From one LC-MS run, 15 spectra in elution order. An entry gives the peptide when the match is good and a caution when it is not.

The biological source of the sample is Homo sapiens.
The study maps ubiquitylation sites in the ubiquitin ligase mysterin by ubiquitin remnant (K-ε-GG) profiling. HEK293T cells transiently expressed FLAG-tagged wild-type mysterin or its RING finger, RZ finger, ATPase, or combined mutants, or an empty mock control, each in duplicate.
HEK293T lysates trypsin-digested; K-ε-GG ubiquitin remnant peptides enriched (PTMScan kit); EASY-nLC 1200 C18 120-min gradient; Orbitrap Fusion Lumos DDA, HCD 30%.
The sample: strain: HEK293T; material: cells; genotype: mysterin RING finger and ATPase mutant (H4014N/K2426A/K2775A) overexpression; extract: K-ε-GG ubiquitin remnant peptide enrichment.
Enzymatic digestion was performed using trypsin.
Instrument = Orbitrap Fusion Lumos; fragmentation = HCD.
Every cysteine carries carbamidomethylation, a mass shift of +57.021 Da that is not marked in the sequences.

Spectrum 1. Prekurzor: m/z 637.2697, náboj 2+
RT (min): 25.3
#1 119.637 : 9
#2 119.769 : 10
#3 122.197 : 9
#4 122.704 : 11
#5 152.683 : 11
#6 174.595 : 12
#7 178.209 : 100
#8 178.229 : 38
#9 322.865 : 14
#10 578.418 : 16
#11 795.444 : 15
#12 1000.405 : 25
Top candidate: LCSSSSSDTSSR
Certainty: uncertain
Labelled peaks: 1000.405 [y_10]

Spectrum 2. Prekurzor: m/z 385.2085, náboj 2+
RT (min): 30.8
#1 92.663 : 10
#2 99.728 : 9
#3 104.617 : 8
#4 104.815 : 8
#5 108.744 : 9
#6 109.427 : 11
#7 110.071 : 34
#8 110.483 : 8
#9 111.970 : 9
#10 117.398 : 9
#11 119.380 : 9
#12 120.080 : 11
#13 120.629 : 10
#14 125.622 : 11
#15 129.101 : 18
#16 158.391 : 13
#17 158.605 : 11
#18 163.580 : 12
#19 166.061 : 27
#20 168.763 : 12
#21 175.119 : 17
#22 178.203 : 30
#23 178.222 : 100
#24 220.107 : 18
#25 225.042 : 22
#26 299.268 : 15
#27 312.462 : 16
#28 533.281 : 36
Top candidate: no peptide assigned

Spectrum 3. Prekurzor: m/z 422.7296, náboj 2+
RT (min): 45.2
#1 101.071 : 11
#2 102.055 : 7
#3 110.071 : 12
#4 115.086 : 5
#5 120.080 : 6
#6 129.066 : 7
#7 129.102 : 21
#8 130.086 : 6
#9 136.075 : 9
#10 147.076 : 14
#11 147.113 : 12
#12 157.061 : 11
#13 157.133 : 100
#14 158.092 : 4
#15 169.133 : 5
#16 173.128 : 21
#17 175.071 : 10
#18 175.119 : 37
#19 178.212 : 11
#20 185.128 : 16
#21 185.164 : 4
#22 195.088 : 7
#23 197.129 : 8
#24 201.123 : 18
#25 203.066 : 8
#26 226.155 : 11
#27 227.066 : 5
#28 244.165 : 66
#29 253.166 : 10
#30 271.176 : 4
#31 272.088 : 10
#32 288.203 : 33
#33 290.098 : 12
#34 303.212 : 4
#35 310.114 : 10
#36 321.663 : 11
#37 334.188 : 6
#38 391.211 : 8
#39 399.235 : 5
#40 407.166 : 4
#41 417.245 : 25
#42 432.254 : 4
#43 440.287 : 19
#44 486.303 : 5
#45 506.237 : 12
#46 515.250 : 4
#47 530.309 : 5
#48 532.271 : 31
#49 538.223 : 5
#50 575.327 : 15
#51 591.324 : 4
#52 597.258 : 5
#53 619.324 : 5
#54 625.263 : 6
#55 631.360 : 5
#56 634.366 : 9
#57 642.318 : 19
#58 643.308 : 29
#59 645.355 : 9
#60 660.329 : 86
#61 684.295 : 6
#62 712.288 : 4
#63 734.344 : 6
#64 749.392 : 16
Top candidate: AIQDEIR
Certainty: favoured
Other candidates: ALQDELR [outside chance]
I/L variants: identical fragment masses.
Labelled peaks (best match): 157.133 [a_2], 660.329 [y_5], 175.119 [y_1], 288.203 [y_2], 532.271 [y_4], 643.308 [y_5-NH3], 417.245 [y_3], 642.318 [y_5-H2O], 185.128 [b_2], 321.663 [y_5-H2O(2+)], 101.071 [Imm-Q], 102.055 [Imm-E], 399.235 [y_3-H2O], 515.250 [y_4-NH3], 271.176 [y_2-NH3], 158.092 [y_1-NH3]

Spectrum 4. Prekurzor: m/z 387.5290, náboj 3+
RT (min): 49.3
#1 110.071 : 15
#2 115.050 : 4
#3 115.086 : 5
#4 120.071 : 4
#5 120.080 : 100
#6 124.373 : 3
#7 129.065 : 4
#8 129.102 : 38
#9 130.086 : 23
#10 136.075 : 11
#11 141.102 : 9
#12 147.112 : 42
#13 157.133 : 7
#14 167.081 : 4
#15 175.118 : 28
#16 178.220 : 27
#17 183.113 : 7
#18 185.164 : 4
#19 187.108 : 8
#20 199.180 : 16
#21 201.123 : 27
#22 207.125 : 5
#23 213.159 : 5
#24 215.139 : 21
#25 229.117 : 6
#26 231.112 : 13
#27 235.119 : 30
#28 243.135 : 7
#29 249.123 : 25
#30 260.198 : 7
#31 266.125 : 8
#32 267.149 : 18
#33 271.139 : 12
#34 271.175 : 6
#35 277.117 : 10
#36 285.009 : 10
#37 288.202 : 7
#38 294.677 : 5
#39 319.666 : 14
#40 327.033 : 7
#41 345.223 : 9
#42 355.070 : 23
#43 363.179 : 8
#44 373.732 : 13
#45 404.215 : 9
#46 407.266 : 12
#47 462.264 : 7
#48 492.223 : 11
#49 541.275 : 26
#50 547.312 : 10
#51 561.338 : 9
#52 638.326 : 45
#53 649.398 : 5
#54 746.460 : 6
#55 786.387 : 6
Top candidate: VEFFPHQEK
Certainty: probable
Monoisotopic mass: 1159.5662 Da
Precursor error: -0.9 ppm
Explained intensity: 47%
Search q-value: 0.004
Labelled peaks: 120.080 [Imm-F], 638.326 [y_5], 147.112 [y_1], 129.102 [y_1-H2O], 201.123 [a_2], 541.275 [y_4], 130.086 [y_1-NH3], 110.071 [Imm-H], 319.666 [y_5(2+)], 271.139 [y_4(2+)], 492.223 [internal PHQE], 404.215 [y_3], 363.179 [internal PHQ], 229.117 [b_2]

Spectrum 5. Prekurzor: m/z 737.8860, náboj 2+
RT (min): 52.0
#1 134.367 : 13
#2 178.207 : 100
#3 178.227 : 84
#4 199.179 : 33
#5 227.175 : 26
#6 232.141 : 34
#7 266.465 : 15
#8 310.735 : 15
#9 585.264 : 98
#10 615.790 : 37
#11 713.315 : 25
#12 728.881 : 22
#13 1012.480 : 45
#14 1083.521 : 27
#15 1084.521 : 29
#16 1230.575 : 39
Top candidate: unidentified

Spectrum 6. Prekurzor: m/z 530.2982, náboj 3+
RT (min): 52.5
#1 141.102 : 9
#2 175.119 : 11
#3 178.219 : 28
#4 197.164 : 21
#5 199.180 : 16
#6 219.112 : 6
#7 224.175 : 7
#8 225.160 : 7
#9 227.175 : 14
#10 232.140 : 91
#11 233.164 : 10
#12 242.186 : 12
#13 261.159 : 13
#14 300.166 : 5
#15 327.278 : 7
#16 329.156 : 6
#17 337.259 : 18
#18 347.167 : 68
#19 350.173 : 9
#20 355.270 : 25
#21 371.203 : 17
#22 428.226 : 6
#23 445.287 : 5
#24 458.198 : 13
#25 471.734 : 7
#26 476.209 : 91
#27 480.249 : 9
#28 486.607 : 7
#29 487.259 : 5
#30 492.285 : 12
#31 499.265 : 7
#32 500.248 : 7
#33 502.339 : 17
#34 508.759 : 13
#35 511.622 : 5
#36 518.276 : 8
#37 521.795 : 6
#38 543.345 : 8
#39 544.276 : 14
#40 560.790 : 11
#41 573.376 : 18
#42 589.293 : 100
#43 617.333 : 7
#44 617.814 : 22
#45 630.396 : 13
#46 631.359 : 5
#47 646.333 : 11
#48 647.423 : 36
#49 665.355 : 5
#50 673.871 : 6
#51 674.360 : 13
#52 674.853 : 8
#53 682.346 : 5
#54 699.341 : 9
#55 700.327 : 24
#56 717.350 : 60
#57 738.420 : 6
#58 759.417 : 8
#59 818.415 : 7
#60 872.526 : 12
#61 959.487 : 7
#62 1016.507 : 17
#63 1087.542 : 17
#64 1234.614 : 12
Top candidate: unidentified

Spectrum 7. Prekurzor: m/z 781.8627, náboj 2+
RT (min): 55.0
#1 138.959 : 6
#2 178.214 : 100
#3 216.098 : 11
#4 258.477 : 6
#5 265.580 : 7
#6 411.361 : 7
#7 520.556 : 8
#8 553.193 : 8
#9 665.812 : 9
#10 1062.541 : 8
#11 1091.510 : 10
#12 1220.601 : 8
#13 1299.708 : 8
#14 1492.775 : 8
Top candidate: SQQQDDIEELETK
Certainty: uncertain
Labelled peaks: 216.098 [b_2], 1091.510 [y_9], 665.812 [y_11-NH3(2+)]

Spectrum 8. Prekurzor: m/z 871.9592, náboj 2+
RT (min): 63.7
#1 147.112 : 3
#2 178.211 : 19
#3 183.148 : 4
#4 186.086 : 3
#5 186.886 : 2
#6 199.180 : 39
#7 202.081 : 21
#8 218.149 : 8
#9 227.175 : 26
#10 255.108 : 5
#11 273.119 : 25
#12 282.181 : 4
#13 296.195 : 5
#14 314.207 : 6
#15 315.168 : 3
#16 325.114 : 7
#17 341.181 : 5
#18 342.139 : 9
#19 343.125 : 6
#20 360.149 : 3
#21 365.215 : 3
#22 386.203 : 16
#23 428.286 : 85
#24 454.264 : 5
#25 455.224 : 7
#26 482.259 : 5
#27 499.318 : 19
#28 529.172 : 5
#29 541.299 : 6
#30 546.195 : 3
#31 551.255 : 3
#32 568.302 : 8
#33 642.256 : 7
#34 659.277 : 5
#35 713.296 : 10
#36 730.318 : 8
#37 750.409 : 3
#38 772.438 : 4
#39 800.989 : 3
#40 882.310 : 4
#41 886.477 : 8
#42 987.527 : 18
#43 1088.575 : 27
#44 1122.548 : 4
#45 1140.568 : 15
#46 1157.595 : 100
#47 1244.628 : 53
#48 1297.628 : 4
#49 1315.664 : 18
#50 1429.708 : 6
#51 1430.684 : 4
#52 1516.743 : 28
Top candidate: no reliable match

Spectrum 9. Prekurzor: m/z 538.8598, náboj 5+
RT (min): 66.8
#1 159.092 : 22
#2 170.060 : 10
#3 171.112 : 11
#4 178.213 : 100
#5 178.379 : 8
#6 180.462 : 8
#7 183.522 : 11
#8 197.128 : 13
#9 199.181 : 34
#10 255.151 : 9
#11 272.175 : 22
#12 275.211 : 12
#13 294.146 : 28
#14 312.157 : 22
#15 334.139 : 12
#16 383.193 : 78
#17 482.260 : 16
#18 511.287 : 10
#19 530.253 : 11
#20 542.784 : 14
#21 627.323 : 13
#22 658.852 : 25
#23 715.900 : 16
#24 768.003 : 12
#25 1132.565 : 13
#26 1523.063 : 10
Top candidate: not identified

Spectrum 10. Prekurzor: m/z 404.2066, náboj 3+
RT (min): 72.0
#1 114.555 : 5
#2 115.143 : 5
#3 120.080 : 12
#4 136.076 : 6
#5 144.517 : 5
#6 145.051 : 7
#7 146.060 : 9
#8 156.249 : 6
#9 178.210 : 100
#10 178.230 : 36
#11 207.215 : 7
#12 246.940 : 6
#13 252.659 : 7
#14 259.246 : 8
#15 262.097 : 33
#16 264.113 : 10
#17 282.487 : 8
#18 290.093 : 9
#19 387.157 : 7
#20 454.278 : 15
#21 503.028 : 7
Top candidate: unassigned

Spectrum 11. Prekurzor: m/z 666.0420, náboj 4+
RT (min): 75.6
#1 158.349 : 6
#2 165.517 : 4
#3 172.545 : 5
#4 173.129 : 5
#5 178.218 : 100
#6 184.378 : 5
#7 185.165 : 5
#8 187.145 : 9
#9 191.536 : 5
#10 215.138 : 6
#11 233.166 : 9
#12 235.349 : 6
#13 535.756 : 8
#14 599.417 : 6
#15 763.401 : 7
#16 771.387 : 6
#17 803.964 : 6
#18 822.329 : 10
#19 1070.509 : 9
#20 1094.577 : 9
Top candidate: unassigned

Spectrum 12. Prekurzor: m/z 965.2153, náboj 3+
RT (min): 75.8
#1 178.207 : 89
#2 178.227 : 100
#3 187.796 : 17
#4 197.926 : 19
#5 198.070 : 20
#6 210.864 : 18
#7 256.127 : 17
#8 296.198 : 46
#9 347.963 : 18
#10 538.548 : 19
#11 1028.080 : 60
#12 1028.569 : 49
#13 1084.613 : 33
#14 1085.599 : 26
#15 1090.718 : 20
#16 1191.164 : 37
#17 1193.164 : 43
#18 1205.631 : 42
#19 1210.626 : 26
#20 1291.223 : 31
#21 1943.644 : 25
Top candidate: unidentified

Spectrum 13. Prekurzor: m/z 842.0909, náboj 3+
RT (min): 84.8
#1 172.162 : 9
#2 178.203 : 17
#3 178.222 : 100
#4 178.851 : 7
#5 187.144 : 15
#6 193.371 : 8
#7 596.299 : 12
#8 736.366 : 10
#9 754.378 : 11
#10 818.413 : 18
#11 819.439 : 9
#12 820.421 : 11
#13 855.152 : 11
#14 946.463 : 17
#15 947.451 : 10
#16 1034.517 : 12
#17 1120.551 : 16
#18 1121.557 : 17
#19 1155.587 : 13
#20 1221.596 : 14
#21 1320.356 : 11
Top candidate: QLLHNFPPDQLTSSGAPFWSGPK
Certainty: uncertain
Labelled peaks: 818.413 [y_7], 1121.557 [y_11 iso1], 946.463 [y_9], 1120.551 [y_11], 1221.596 [y_12], 736.366 [b_6-NH3]

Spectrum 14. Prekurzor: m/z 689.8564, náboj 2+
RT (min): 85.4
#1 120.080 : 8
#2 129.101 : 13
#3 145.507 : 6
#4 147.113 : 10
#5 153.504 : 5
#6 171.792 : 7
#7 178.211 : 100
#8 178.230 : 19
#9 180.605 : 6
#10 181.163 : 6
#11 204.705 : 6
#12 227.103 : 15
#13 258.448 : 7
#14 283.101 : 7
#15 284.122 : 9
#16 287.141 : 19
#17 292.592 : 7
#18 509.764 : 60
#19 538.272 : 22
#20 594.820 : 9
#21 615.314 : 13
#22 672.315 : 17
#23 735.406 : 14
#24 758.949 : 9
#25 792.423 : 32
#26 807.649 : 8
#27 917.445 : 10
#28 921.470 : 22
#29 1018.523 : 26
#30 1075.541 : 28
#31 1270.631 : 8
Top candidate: none found

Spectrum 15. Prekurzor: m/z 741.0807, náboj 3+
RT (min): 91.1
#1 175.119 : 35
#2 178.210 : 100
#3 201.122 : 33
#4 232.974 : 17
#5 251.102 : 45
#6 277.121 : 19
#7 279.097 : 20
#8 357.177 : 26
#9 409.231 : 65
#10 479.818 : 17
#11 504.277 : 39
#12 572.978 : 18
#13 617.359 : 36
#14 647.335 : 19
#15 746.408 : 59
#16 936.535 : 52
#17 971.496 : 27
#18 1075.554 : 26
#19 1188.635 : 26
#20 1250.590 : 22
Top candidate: unassigned